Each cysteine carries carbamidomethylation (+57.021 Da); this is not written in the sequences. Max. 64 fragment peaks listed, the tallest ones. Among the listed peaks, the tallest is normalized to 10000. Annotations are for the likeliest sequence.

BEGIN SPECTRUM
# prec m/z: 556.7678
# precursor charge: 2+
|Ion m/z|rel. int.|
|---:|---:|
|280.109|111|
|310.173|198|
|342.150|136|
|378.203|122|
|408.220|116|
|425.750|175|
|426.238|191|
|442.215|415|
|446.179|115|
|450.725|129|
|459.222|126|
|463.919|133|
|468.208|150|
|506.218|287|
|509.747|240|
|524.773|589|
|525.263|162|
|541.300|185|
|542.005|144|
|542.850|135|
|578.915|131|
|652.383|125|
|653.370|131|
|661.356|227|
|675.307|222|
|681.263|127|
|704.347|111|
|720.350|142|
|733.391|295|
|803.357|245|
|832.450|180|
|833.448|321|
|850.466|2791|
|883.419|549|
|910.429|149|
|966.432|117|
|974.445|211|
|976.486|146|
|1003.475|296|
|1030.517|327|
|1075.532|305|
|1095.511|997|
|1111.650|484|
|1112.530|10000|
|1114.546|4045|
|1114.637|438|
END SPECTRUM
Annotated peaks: 310.173 is y2; 850.466 is y6; 675.307 is b5; 803.357 is b6; 966.432 is b7; 832.450 is y6-H2O; 833.448 is y6-NH3; 1112.530 is precursor
Plausible peptides:
1) M(+15.99)DPTK(+86.04)QYK | strong, 85%
Elemental formula: C48H77N11O17S; Theoretical neutral mass: 1111.5220 Da; Share of listed intensity explained: 52%; Backbone bonds with an ion: 4 of 7; Protein: Unconventional myosin-Id (Myo1d, Q5SYD0); Species: Mus musculus; Residues whose order the peaks leave open: M1-D2, P3-K5

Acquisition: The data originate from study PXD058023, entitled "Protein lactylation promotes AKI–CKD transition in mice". The sample under study is from Mus musculus. The protease used was trypsin. Instrument: timsTOF Pro. Note that fragments of known charge are reported as if singly charged.